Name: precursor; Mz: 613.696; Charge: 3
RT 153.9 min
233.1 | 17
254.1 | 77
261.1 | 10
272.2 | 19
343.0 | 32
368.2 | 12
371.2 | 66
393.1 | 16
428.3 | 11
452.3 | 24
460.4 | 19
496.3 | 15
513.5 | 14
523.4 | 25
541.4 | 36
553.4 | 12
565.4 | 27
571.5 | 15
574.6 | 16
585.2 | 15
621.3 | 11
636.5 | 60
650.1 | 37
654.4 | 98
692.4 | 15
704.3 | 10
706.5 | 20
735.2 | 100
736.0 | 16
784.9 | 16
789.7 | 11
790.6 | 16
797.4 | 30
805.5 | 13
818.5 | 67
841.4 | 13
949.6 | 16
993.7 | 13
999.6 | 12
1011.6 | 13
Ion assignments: 254.1 b3-H2O, 272.2 b3, 371.2 b4, 428.3 b5, 460.4 y4, 523.4 b6-H2O or y14+++, 541.4 b6, 574.6 y5, 636.5 b7-H2O, 650.1 y11++, 654.4 b7, 704.3 y6-NH3, 706.5 y12++, 735.2 y13++, 784.9 y14++, 818.5 y7, 841.4 y15++
Rank 1: ASLVGLLPNRPFNAITR 0.99
Mods: none
Molecular formula: C83H139N25O22
Theoretical neutral mass: 1838.0527 Da
Matched intensity: 65%
Bonds covered: 9 of 16
Measured neutral mass: 1838.066 Da
Order taken from the database: A1-S2, P8-R10, P11-F12, A14-R17

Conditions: Taxon: Leishmania donovani. The sample: strain: HU3; material: promastigote cells; time: mid-logarithmic growth phase; medium: RPMI with 10% fetal bovine serum and hemin. The peptides result from digestion with trypsin. Source instrument: LTQ Orbitrap Velos. Fragments were measured at unit resolution, so match them within 0.5 m/z.